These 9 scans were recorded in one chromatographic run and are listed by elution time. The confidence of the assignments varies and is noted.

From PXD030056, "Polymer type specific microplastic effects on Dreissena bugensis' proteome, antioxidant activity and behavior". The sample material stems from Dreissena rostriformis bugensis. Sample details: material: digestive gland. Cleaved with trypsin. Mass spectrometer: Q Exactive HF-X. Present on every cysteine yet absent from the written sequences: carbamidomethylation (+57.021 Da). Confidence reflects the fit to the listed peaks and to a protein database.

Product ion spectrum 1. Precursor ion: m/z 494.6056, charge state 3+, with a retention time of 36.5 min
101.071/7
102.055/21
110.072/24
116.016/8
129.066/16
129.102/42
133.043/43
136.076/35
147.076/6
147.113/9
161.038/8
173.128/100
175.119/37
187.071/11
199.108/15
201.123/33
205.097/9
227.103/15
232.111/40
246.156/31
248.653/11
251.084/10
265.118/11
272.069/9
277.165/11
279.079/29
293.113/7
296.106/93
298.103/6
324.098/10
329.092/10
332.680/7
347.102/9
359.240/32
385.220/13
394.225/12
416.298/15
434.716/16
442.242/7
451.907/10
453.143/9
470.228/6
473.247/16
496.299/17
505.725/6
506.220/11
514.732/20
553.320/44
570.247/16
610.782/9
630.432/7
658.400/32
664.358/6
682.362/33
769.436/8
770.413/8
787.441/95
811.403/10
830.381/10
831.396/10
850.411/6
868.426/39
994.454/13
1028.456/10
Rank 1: unknown
Some peaks fit a peptide that may have been co-isolated: CYECGEEGHLAR (3+, m/z 494.20): 175.119 y1; 246.156 y2; 359.240 y3; 453.143 b3; 496.299 y4; 553.320 y5; 682.362 y6; 811.403 y7; 868.426 y8; 1028.456 y9

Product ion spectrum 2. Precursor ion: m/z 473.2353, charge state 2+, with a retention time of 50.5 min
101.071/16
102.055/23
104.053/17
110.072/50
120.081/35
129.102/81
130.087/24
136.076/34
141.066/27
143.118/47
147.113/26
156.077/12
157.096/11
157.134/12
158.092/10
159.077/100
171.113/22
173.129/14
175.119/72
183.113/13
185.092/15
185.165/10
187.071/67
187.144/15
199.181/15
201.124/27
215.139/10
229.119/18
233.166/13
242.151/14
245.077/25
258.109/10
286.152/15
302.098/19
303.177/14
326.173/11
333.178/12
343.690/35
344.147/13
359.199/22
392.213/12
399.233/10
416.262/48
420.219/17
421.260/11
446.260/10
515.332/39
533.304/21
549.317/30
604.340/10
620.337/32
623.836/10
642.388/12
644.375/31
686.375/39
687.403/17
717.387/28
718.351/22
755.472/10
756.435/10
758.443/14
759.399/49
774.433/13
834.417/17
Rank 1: DADEVLQR (prob. 0.95)
Peak identities: 159.077 a2; 175.119 y1; 187.071 b2; 759.399 y6; 416.262 y3; 515.332 y4; 644.375 y5; 102.055 imm(E); 302.098 b3; 101.071 imm(Q); 286.152 y2-NH3; 303.177 y2; 344.147 int. DEV; 399.233 y3-NH3; 158.092 y1-NH3

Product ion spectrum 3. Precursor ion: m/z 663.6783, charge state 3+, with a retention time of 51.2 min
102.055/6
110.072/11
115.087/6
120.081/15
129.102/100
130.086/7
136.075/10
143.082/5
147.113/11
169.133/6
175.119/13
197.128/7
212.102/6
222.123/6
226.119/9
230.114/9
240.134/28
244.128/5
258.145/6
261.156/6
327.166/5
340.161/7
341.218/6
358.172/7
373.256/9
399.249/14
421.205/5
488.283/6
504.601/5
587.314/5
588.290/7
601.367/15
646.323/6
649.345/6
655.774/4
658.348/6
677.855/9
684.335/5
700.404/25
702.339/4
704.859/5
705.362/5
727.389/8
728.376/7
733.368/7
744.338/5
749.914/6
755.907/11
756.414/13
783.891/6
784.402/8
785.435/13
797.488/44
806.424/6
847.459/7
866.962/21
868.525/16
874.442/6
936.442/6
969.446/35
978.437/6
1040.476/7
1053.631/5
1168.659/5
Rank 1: AAVKEQEEEKFPTQLNK (prob. 0.90)
Peak identities: 129.102 y1-H2O; 700.404 y6; 120.081 imm(F); 147.113 y1; 847.459 y7; 130.086 y1-NH3; 261.156 y2; 102.055 imm(E); 115.087 a2; 874.442 y14(2+); 488.283 y8(2+); 244.128 y2-NH3; 143.082 b2

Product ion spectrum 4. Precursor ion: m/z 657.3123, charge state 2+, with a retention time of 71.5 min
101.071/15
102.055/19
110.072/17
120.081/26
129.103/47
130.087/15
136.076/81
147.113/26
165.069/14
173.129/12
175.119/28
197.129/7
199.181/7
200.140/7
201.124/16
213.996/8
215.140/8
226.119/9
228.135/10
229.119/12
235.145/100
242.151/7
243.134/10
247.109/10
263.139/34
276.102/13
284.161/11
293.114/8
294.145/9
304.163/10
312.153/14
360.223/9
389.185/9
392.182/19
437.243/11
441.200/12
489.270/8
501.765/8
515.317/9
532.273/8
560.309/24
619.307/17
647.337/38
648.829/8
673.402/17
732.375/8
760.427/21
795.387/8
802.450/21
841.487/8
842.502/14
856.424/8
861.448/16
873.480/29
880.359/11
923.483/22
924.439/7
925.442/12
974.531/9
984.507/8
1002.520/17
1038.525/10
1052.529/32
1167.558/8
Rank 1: M(+15.99)QLAM(+15.99)INEGFK (prob. 0.35)
Peak identities: 129.103 y1-H2O; 147.113 y1; 120.081 imm(F); 102.055 imm(E); 861.448 y8-CH4SO; 101.071 imm(Q); 130.087 y1-NH3; 276.102 b2; 925.442 y8; 1038.525 y9; 389.185 b3; 974.531 y9-CH4SO

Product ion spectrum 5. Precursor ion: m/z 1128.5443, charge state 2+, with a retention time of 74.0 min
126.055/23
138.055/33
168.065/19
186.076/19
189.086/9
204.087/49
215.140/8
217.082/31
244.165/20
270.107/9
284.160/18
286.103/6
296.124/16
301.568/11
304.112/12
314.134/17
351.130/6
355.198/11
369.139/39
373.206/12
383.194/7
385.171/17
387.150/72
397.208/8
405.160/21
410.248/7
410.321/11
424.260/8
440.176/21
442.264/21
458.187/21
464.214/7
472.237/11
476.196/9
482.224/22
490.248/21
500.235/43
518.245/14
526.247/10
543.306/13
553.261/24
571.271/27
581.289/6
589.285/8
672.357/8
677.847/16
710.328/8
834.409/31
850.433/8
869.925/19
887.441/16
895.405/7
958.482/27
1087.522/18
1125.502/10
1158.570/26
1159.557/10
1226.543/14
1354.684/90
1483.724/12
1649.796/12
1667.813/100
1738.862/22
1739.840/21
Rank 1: no reliable match

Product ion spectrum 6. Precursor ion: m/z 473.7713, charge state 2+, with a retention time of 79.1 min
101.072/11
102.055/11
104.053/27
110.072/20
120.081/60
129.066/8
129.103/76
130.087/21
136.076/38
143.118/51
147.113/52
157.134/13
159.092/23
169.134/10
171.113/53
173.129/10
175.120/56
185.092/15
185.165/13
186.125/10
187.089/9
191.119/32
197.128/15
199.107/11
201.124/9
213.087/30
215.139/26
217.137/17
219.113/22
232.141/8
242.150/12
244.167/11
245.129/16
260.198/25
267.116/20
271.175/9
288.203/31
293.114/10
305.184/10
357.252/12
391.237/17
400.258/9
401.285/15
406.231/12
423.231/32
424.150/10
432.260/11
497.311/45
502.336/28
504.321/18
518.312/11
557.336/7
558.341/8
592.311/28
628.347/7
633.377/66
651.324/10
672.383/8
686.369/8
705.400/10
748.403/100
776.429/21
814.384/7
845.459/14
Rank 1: GIAIWTSAK (prob. 0.90)
Peak identities: 129.103 y1-H2O; 171.113 b2; 147.113 y1; 143.118 a2; 592.311 y5; 159.092 imm(W); 130.087 y1-NH3; 776.429 y7; 406.231 y4; 242.150 b3; 305.184 y3; 705.400 y6; 201.124 y2-NH3

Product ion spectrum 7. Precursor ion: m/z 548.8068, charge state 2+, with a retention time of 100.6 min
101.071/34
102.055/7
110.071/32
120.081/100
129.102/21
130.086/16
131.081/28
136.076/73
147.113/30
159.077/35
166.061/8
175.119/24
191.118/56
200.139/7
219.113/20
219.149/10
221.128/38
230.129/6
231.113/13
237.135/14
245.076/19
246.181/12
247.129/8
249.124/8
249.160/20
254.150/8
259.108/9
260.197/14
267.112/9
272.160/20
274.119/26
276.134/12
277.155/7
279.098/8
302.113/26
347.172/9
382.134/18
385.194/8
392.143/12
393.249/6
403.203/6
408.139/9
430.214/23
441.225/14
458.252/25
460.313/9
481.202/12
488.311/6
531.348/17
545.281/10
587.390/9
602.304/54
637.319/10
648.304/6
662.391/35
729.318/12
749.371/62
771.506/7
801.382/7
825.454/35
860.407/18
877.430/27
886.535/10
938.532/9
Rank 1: SLFSMASLLK (prob. 0.90)
Peak identities: 120.081 imm(F); 662.391 y6; 147.113 y1; 129.102 y1-H2O; 531.348 y5; 130.086 y1-NH3; 260.197 y2; 460.313 y4

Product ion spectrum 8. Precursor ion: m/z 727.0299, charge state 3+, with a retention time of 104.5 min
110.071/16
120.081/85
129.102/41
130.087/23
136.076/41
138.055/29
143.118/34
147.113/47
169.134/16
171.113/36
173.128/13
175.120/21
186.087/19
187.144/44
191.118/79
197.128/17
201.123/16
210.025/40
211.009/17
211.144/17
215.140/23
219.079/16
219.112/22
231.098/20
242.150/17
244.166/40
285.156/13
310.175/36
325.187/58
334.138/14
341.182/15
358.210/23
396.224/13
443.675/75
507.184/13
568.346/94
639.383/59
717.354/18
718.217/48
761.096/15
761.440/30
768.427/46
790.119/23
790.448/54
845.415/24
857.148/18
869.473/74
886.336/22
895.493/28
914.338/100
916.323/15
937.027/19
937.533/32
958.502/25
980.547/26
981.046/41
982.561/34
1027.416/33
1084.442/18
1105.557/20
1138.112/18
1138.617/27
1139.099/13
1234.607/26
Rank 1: no reliable match

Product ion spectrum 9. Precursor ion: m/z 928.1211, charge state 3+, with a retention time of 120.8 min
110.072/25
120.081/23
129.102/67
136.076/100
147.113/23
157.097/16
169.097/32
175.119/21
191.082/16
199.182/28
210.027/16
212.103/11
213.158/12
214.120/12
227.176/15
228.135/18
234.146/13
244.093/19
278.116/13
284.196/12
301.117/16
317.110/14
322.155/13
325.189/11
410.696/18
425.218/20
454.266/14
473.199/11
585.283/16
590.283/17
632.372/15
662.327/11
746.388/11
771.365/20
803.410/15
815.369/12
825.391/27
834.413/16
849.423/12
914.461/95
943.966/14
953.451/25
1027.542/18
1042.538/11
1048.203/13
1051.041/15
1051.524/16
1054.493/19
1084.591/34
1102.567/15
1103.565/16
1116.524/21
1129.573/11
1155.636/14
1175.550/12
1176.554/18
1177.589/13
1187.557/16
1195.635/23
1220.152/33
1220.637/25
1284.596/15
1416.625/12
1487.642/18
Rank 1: KLEM(+15.99)PPHLFSVADNAYQYMLQDR (prob. 0.90)
Peak identities: 136.076 imm(Y); 825.391 y6; 110.072 imm(H); 953.451 y7; 120.081 imm(F); 1116.524 y8; 175.119 y1; 425.218 b7(2+); 1487.642 y12; 585.283 y9-H2O(2+); 1187.557 y9; 301.117 int. ADN; 454.266 b4-CH4SO; 849.423 b7; 1416.625 y11; 662.327 y5
Probably mixed in: KYNLLPEDYRPLPDDGYGAGDYPALPNIGEEQK (4+, m/z 927.70): 147.113 y1; 632.372 b5; 914.461 y8; 1027.542 y9; 1195.635 y11